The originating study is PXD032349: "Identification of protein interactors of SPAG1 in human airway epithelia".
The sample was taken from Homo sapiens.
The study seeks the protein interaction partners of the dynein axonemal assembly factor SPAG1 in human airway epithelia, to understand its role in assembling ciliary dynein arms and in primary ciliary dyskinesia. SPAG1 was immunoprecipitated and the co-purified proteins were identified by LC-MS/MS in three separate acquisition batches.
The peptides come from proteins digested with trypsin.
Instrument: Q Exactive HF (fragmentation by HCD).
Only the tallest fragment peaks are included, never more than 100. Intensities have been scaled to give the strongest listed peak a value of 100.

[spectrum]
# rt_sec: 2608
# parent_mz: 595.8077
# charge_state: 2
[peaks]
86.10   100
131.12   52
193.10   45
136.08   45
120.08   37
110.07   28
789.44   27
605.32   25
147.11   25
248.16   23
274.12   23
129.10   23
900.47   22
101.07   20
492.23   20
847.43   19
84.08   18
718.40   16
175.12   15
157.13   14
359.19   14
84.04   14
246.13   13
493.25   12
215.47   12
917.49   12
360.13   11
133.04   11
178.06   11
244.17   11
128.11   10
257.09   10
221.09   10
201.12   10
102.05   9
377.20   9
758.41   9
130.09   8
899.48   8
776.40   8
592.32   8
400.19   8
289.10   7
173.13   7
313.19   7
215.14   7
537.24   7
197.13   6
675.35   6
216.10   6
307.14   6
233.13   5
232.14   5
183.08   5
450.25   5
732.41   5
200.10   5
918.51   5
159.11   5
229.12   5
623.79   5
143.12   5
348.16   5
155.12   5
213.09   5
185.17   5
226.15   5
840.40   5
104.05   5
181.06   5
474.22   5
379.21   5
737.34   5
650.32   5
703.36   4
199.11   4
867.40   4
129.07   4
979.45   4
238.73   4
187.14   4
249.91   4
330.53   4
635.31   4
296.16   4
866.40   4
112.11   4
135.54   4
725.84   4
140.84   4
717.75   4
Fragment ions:
ion	m/z
imm(E-H2O)	84.04
imm(K-NH3)	84.08
imm(L/I)	86.10
imm(Q)	101.07
imm(E)	102.05
y_1-H2O	129.10
y_1-NH3	130.09
imm(C(cam))	133.04
y_1	147.11
a_2	246.13
y_2	248.16
b_2	274.12
int QAI	313.19
y_3-H2O	359.19
int C[Carbamidomethyl]QA	360.13
y_3	377.20
y_8-H2O++	450.25
y_4	492.23
y_5	605.32
y_6	718.40
y_7	789.44
y_8-H2O	899.48
y_8-NH3	900.47
y_8	917.49
Candidates:
1) LC[Carbamidomethyl]QAILDETK (very strong)
Precursor error: -0.4 ppm
Matched intensity: 44%
Bond coverage: 8 of 9
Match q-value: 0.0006
Measured neutral mass: 1189.601 Da
Peptide ends: one end was not made by the enzyme